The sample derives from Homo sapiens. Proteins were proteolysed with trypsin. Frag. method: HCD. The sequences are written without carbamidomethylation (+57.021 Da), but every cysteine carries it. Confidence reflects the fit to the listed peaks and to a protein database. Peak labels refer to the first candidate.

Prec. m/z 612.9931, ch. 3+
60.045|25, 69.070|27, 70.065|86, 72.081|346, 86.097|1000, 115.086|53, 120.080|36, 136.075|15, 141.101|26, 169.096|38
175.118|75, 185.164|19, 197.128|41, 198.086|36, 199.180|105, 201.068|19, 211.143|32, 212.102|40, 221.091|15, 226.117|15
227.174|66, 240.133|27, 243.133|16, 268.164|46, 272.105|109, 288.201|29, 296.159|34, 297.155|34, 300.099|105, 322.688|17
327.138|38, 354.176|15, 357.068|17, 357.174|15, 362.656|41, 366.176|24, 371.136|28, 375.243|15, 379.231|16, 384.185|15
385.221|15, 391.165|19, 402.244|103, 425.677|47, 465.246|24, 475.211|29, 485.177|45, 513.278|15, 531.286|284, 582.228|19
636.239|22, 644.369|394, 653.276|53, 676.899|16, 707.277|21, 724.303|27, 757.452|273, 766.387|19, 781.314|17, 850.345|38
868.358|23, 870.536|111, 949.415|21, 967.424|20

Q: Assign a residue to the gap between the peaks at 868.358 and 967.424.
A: Spacing 99.066 -> valine (V), residue mass 99.068.

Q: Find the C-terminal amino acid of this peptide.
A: Residue: arginine (R).

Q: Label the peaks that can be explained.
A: 175.118 -> y1 +R | 288.201 -> y2 +L | 402.244 -> y3 +N | 531.286 -> y4 +E | 644.369 -> y5 +L | 322.688 -> y5^2 | 757.452 -> y6 +L | 379.231 -> y6^2 | 870.536 -> y7 +I | 724.303 -> b7 | 868.358 -> b9 +GS | 967.424 -> b10 +V | 385.221 -> y3-NH3 | 513.278 -> y4-H2O | 707.277 -> b7-NH3 | 850.345 -> b9-H2O | 949.415 -> b10-H2O | 141.101 -> int PA-CO | 169.096 -> int PA | 199.180 -> int IL-CO | 212.102 -> int NP | 226.117 -> int APG | 227.174 -> int IL | 243.133 -> int LE | 354.176 -> int ANPA | 357.174 -> int LEN | 60.045 -> S immonium | 70.065 -> P immonium | 72.081 -> V immonium | 86.097 -> L/I immonium

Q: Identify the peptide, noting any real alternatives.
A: [Acetyl]-ACANPAPGSVILLENLR
Chance of being right: 0.98

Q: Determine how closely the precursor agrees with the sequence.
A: The calculated m/z is 612.9927, so the error is +0.6 ppm.